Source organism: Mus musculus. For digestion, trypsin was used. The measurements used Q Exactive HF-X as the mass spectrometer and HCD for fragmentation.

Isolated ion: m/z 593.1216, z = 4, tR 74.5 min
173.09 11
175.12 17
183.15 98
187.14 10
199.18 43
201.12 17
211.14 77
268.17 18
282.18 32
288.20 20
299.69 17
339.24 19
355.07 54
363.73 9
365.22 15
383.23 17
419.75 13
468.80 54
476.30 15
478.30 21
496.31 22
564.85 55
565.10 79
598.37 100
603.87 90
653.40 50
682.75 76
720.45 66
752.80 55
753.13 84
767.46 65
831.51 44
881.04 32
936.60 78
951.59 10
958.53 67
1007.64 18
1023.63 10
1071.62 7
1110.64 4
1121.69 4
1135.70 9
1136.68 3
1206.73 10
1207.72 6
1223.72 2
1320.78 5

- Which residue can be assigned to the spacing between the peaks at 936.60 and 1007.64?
  Taking the difference yields 71.04, in agreement with alanine (A), residue mass 71.04.

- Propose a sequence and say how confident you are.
  LPLATIVKDLVAQAPLKPKTPR
Probability correct: 0.99

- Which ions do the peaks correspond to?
  - int AT, 173.09
- y1, 175.12
- a2, 183.15
- b2, 211.14
- int PLA, 282.18
- y5++, 299.69
- int PLK, 339.24
- y6++, 363.73
- int PLAT, 383.23
- y8++, 468.80
- b9++, 476.30
- b5-H2O, 478.30
- b5, 496.31
- y21++++, 564.85
- y21++++ M+1, 565.10
- y5, 598.37
- y11++, 603.87
- y12++, 653.40
- y19+++, 682.75
- y20+++, 720.45
- y21+++, 752.80
- y21+++ M+1, 753.13
- y14++, 767.46
- y15++, 831.51
- y16++, 881.04
- y8, 936.60
- b9, 951.59
- y9, 1007.64
- y19++, 1023.63
- y10, 1135.70
- y11, 1206.73